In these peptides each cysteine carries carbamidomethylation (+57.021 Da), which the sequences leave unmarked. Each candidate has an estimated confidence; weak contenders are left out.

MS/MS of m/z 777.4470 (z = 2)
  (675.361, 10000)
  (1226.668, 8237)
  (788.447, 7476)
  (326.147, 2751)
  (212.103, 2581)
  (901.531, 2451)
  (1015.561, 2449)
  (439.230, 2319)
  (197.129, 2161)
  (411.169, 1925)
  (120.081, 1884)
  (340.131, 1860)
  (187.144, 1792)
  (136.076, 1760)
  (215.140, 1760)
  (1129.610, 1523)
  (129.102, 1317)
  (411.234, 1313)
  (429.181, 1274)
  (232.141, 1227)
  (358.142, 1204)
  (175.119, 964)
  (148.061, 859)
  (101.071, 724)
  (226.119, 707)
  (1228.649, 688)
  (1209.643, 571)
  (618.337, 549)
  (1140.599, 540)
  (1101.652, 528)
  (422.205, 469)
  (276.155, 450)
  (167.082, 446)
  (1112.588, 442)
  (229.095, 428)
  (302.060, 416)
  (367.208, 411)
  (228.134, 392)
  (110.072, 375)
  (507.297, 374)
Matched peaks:
y1 +R: 175.12
y2 +G: 232.14
y5 +CII: 618.34
y6 +G: 675.36
y7 +I: 788.45
y8 +L: 901.53
y9 +N: 1015.56
y10 +N: 1129.61
y11 +P: 1226.67
b2 +LT: 215.14
y10-NH3: 1112.59
b2-H2O: 197.13
a2: 187.14
int(PN): 212.10
int(NL): 228.13
int(NN): 229.10
int(PNN): 326.15
int(IPNN): 439.23
Likeliest peptide: LTIPNNLIGCIIGR (99%)
Mods: only the fixed ones
Elemental formula: C68H120N20O19S
Mass error: +2.3 ppm
Explained intensity: 71%
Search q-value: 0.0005
Protein: Poly(rC)-binding protein 1 (Pcbp1, P60335)
Position in protein: 284-297
Organism: Mus musculus
Precursor neutral mass: 1552.879 Da
Specificity: one end was not made by the enzyme

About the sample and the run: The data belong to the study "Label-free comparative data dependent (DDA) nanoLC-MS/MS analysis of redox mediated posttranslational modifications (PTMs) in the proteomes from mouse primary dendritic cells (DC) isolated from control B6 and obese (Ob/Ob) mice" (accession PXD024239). The biological source of the sample is Mus musculus. The study asks whether obesity and type 2 diabetes-like metabolic conditions increase glycation, glycoxidation and carbonylation of proteins in antigen presenting cells. Dendritic cells were isolated from leptin-deficient Ob/Ob mice and age-matched C57BL/6 controls in biological triplicates, and label-free bottom-up proteomics mapped redox-mediated post-translational modifications. Peptides were produced with trypsin as the protease. Source instrument: Q Exactive HF.